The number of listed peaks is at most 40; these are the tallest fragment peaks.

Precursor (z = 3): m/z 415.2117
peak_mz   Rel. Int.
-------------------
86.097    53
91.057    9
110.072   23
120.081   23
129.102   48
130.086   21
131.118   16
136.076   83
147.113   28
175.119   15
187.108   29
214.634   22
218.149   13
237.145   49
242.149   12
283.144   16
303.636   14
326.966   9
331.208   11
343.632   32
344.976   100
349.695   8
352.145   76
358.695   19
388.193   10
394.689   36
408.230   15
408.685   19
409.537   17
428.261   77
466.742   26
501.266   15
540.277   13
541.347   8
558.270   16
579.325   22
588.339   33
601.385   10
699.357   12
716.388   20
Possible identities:
#1 KGHAVGDIPGVR plus a calcium ion in place of two protons (+37.947 Da), site not determined (40%)
Neutral mass: 1242.613 Da
Ion assignments:
175.12 y1
331.21 y3
428.26 y4
214.63 y4 2+
541.35 y5
558.27 y11 2+
352.15 b7 2+
408.69 b8 2+
343.63 b7-NH3 2+
409.54 p-NH3 3+
86.10 immonium L/I
110.07 immonium H

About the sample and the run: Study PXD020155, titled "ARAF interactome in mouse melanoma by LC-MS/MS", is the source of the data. The sample was obtained from Mus musculus. Conditions of this sample: strain: NRAS-mutated mouse melanoma cells; material: cultured melanoma cells; medium: HAM F-12 with 10% fetal bovine serum; extract: anti-ARAF immunoprecipitation, on-bead tryptic digest. The proteins had been digested by trypsin. Acquisition: HCD on Q Exactive HF-X.